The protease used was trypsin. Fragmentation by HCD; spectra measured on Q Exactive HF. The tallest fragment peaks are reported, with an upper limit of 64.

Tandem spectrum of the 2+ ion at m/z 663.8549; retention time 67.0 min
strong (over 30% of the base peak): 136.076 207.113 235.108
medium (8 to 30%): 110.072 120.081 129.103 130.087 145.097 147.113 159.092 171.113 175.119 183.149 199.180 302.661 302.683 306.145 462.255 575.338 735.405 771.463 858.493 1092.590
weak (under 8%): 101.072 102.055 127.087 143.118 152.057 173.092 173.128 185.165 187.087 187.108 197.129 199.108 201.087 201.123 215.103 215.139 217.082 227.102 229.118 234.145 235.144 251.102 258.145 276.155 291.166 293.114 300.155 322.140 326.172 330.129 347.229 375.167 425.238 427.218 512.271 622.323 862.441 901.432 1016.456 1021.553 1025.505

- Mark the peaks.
  y1 at 147.11; y2 at 234.15; y3 at 347.23; y4 at 462.26; y5 at 575.34; y7 at 771.46; y8 at 858.49; y9 at 1021.55; y10 at 1092.59; b2 at 235.11; b3 at 306.15; y1-H2O at 129.10; y1-NH3 at 130.09; a2 at 207.11; internal-LS-CO at 173.13; internal-PV at 197.13; internal-LS at 201.12; internal-ID at 229.12; internal-YS at 251.10; internal-AYS at 322.14; internal-PVID at 425.24; imm. Y at 136.08

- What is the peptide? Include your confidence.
  AYAYSPVIDLSK
Confidence in the match: confident, 99%

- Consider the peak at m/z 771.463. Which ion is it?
  The signal at m/z 771.463 is annotated y7: the last 7 residues (PVIDLSK), charge 1+.

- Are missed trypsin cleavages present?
  No.

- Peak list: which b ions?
  b2 and b3.

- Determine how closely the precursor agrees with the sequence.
  +6.4 ppm, based on a calculated m/z of 663.8506.